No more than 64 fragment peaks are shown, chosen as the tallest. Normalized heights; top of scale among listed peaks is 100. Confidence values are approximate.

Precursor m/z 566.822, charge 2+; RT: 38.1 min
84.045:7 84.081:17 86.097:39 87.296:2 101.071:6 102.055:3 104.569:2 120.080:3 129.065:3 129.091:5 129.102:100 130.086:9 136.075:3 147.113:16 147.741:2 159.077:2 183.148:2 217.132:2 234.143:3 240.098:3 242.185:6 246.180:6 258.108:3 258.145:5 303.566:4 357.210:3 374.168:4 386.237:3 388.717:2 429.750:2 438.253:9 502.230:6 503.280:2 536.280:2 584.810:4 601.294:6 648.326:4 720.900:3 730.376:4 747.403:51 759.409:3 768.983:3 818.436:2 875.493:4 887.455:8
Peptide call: SGLKPFEQVK [high, 99%]
Modifications: none
Formula: C52H85N13O15
Explained intensity: 86%
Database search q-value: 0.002
Protein: Long-chain-fatty-acid--CoA ligase (ACSL1, A0AAA9TPD6)
Precursor neutral mass: 1131.629 Da
Termini: one end was not made by the enzyme
What each peak is: 147.113 = y_1 | 246.180 = y_2 | 503.280 = y_4 | 747.403 = y_6 | 875.493 = y_7 | 438.253 = y_7++ | 258.145 = b_3 | 386.237 = b_4 | 759.409 = b_7 | 887.455 = b_8 | 129.102 = y_1-H2O | 130.086 = y_1-NH3 | 357.210 = y_3-NH3 | 730.376 = y_6-NH3 | 240.098 = int. EQ-H2O | 242.185 = int. LK | 258.108 = int. EQ | 374.168 = int. PFE | 502.230 = int. PFEQ | 601.294 = int. PFEQV | 84.045 = E-H2O immonium | 84.081 = K-NH3 immonium | 86.097 = L/I immonium | 101.071 = Q immonium | 102.055 = E immonium | 120.080 = F immonium

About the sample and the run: Derived from Bos taurus. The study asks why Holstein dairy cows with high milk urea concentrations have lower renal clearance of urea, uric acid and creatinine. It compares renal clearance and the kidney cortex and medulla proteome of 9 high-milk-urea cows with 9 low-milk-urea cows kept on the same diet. Sample conditions: strain: German Holstein; material: kidney cortex and medulla; medium: total mixed ration, 15% crude protein. Digestion enzyme: trypsin. Data acquired on Q Exactive HF.